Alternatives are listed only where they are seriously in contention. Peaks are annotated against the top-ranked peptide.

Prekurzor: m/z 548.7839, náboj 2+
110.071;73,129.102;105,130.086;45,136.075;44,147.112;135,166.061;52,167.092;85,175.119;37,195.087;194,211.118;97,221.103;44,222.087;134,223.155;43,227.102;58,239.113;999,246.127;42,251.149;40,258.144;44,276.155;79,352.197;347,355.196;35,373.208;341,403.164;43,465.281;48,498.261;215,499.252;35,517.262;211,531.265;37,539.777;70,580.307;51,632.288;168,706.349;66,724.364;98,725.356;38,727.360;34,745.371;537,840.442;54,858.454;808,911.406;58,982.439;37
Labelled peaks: 110.071 = imm. H, 129.102 = y1-H2O, 130.086 = y1-NH3, 147.112 = y1, 211.118 = a2, 221.103 = b2-H2O, 223.155 = int HI-CO, 227.102 = int PE, 239.113 = b2, 251.149 = int HI, 258.144 = y2-H2O, 276.155 = y2, 352.197 = b3, 355.196 = y3-H2O, 373.208 = y3, 465.281 = b4, 498.261 = y9 2+, 499.252 = y5-H2O, 517.262 = y5, 539.777 = precursor-H2O 2+, 580.307 = b5, 632.288 = y6, 706.349 = b7-H2O, 724.364 = b7, 727.360 = y7-H2O, 745.371 = y7, 840.442 = y8-H2O, 858.454 = y8
Peptide: THILDGSPEK, confident, 99%
Mods: none
Elemental formula: C47H77N13O17
Error: -2.5 ppm
Intensity explained: 86%
Bonds covered: 8 of 9
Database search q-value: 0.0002
Protein match: Peroxisomal acyl-coenzyme A oxidase 1 (ACOX1, Q15067)
Species: Homo sapiens
Residues the ladder does not order: G6-S7

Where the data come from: The biological material was derived from Homo sapiens. Proteolysis: trypsin. Mass spectrometer used: Orbitrap Fusion Lumos.